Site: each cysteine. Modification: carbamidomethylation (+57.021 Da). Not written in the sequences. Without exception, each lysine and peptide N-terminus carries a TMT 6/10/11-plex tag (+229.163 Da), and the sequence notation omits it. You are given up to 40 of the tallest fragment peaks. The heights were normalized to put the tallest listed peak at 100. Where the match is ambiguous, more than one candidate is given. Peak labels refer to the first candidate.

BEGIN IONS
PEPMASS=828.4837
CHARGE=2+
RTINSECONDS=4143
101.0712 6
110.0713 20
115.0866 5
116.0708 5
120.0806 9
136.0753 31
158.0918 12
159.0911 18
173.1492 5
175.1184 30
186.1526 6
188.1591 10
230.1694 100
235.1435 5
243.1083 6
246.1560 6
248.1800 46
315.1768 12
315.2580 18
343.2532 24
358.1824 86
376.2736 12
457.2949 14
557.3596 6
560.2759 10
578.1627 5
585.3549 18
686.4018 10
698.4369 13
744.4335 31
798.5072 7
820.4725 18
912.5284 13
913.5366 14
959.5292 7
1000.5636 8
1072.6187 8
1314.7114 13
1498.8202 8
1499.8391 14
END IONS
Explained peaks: 230.1694 (intact tag), 744.4335 (y6), 175.1184 (y1), 343.2532 (b1), 315.2580 (a1), 585.3549 (b3), 457.2949 (b2), 913.5366 (b6 isotope), 698.4369 (b4), 912.5284 (b6), 158.0918 (y1-NH3), 101.0712 (Q immonium), 557.3596 (a3)
Potential peptides:
1. LNQLVDSLQQLR, very strong
Elemental formula: C69[13C]4H127N20[15N]O22 | Precursor error: -2.5 ppm | Intensity explained: 43% | Bonds covered: 6 of 11

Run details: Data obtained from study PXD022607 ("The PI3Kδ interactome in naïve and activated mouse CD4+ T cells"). Sample origin: Mus musculus. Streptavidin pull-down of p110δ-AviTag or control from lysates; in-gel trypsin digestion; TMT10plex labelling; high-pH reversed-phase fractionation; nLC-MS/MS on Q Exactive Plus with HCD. Experimental condition: material: CD4+ T cell blasts; extract: streptavidin affinity purification; mixed: p110δ-AviTag vs control pull-down, unstimulated vs TCR-stimulated. Cleavage enzyme: trypsin. Fragmentation by HCD; spectra measured on Q Exactive Plus.